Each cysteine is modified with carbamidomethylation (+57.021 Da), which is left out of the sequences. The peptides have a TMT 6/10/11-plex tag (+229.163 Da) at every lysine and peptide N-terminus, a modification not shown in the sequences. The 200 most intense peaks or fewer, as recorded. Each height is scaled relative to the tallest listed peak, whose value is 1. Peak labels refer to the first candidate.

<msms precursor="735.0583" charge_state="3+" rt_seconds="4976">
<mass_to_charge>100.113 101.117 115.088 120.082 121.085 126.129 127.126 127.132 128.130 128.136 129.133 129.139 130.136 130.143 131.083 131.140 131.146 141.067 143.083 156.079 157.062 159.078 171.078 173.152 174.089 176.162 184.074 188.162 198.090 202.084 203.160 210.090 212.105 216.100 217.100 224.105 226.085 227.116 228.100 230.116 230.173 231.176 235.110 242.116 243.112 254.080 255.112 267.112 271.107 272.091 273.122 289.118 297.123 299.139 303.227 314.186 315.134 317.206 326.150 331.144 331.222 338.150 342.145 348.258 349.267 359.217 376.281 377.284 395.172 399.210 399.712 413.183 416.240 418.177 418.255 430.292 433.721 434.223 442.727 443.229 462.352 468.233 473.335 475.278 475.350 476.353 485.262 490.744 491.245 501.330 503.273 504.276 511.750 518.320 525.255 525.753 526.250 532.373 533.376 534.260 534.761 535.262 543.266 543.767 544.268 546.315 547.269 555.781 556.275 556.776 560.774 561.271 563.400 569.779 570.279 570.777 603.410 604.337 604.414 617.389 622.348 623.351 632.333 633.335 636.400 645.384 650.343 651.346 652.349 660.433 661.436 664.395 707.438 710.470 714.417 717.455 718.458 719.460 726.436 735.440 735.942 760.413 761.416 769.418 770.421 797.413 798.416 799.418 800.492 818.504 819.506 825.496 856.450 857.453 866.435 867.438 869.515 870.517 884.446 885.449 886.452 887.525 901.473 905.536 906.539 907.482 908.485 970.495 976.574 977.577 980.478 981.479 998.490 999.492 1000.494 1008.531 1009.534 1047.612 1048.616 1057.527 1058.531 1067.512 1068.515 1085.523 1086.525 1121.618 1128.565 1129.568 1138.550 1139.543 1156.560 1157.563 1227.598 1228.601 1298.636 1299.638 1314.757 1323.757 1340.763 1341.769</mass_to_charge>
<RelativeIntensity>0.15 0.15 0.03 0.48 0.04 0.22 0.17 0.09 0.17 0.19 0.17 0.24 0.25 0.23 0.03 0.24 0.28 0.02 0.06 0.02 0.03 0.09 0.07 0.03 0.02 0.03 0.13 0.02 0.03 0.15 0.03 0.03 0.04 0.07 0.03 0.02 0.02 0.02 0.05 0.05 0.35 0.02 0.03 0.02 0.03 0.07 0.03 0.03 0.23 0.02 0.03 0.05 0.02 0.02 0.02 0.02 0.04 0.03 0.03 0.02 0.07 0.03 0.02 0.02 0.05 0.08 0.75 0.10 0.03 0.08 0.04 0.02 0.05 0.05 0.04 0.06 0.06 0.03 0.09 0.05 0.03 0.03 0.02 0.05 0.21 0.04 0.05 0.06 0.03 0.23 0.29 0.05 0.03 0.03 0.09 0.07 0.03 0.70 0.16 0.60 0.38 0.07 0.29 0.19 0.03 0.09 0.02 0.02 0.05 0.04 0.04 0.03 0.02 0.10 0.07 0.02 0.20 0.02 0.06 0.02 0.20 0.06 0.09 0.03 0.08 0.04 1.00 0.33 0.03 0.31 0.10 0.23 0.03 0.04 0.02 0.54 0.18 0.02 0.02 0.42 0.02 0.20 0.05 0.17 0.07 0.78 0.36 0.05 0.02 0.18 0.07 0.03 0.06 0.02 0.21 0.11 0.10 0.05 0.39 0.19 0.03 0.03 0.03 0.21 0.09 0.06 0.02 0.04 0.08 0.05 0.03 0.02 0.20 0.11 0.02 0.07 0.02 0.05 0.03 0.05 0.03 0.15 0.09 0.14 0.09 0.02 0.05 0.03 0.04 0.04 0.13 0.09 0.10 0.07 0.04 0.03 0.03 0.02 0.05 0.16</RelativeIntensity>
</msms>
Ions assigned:
- y1 +K, 376.281
- y2 +V, 475.350
- y3 +G, 532.373
- y4 +A, 603.410
- y5 +G, 660.433
- y6 +G, 717.455
- y7 +T, 818.504
- y8 +S, 905.536
- y9 +A, 976.574
- y10 +A, 1047.612
- b1 +E, 359.217
- b2 +G, 416.240
- b3 +S, 503.273
- b4 +F, 650.343
- b5 +F, 797.413
- b6 +S, 884.446
- b7 +N, 998.490
- b8 +S, 1085.523
- b9 +A, 1156.560
- b10 +A, 1227.598
- b11 +A, 1298.636
- y7-H2O, 800.492
- y8-H2O, 887.525
- b3-H2O, 485.262
- b4-H2O, 632.333
- b6-H2O, 866.435
- b7-H2O, 980.478
- b8-H2O, 1067.512
- b9-H2O, 1138.550
- b9-NH3, 1139.543
- a1, 331.222
- a3, 475.278
- a4, 622.348
- a5, 769.418
- a6, 856.450
- a7, 970.495
- a8, 1057.527
- a9, 1128.565
- int(AA-CO), 115.088
- int(SA-CO), 131.083
- int(SA-H2O), 141.067
- int(AA), 143.083
- int(SA), 159.078
- int(SN-CO), 174.089
- int(SN-H2O), 184.074
- int(TGG-H2O), 198.090
- int(SN), 202.084
- int(SAA-H2O), 212.105
- int(TGG), 216.100
- int(SF-H2O), 217.100
- int(SAA), 230.116
- int(SF), 235.110
- int(GGAG), 243.112
- int(NSA-H2O), 255.112
- int(SNS-H2O), 271.107
- int(NSA), 273.122
- int(SNS), 289.118
- F immonium, 120.082
- tag ion, 230.173
- tag reporter, 126.129
- tag reporter, 127.126
- tag reporter, 127.132
- tag reporter, 128.130
- tag reporter, 128.136
- tag reporter, 129.133
- tag reporter, 129.139
- tag reporter, 130.136
- tag reporter, 130.143
- tag reporter, 131.140
- tag reporter, 131.146
- F immonium isotope, 121.085
- tag ion isotope, 231.176
- y1 isotope, 377.284
- y2 isotope, 476.353
- b3 isotope, 504.276
- y3 isotope, 533.376
- y4 isotope, 604.414
- a4 isotope, 623.351
- b4-H2O isotope, 633.335
- b4 isotope, 651.346
- b4 2nd isotope, 652.349
- y5 isotope, 661.436
- y6 isotope, 718.458
- y6 2nd isotope, 719.460
- a5 isotope, 770.421
- b5 isotope, 798.416
- b5 2nd isotope, 799.418
- y7 isotope, 819.506
- a6 isotope, 857.453
- b6-H2O isotope, 867.438
- b6 isotope, 885.449
- b6 2nd isotope, 886.452
- y8 isotope, 906.539
- y9 isotope, 977.577
- b7-H2O isotope, 981.479
- b7 isotope, 999.492
- b7 2nd isotope, 1000.494
- y10 isotope, 1048.616
- a8 isotope, 1058.531
- b8-H2O isotope, 1068.515
- b8 isotope, 1086.525
- a9 isotope, 1129.568
- b9 isotope, 1157.563
- b10 isotope, 1228.601
- b11 isotope, 1299.638
Sequence: EGSFFSNSAAASTGGAGVK
Conf.: almost certain, 99%
Next best: nothing close
Monoisotopic mass: 2202.1323 Da; Error: +9.4 ppm; Intensity explained: 70%; Observed mass: 2202.153 Da

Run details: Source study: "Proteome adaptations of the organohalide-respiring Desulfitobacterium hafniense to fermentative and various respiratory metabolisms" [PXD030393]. The sample material stems from Desulfitobacterium hafniense DCB-2. Conditions of this sample: strain: DCB-2; material: cells; extract: OFF-Gel peptide fraction; fraction: 06. Proteolysis: trypsin. MS/MS on Orbitrap Fusion Lumos, fragmentation by HCD.